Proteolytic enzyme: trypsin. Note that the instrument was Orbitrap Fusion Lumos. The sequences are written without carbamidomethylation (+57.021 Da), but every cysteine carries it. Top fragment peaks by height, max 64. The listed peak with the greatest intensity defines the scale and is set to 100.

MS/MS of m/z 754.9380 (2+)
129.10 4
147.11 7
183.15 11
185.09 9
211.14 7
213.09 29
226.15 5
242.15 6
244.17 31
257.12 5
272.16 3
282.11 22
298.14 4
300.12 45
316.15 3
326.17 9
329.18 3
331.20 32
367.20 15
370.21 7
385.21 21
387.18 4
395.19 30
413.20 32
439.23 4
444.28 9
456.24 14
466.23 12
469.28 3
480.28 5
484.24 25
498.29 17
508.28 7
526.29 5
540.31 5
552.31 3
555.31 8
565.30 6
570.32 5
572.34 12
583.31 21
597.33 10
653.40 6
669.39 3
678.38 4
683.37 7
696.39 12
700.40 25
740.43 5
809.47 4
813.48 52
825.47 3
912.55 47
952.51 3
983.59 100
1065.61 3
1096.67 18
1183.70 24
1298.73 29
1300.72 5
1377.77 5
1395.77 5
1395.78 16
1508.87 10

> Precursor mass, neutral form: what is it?
1507.861 Da. Working: subtract the proton mass 1.00728 from the m/z, then multiply by 2.

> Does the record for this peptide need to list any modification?
No modification to report.

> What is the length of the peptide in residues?
Residue count: 14.

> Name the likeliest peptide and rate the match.
1. IPDSIAVIQQLSPK [near certain]

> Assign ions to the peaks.
147.11 (y1+) | 244.17 (y2+) | 331.20 (y3+) | 444.28 (y4+) | 572.34 (y5+) | 700.40 (y6+) | 813.48 (y7+) | 912.55 (y8+) | 983.59 (y9+) | 1096.67 (y10+) | 1183.70 (y11+) | 1298.73 (y12+) | 1395.78 (y13+) | 211.14 (b2+) | 326.17 (b3+) | 413.20 (b4+) | 526.29 (b5+) | 597.33 (b6+) | 696.39 (b7+) | 809.47 (b8+) | 129.10 (y1-H2O+) | 226.15 (y2-H2O+) | 555.31 (y5-NH3+) | 683.37 (y6-NH3+) | 1377.77 (y13-H2O+) | 395.19 (b4-H2O+) | 508.28 (b5-H2O+) | 678.38 (b7-H2O+) | 183.15 (a2+) | 385.21 (a4+) | 498.29 (a5+) | 1508.87 (parent+) | 185.09 (internal SP) | 213.09 (internal PD) | 242.15 (internal IQ) | 257.12 (internal QQ) | 272.16 (internal SIA) | 282.11 (internal PDS-H2O) | 300.12 (internal PDS) | 329.18 (internal QLS) | 370.21 (internal IQQ) | 387.18 (internal DSIA) | 469.28 (internal VIQQ) | 484.24 (internal PDSIA) | 583.31 (internal PDSIAV)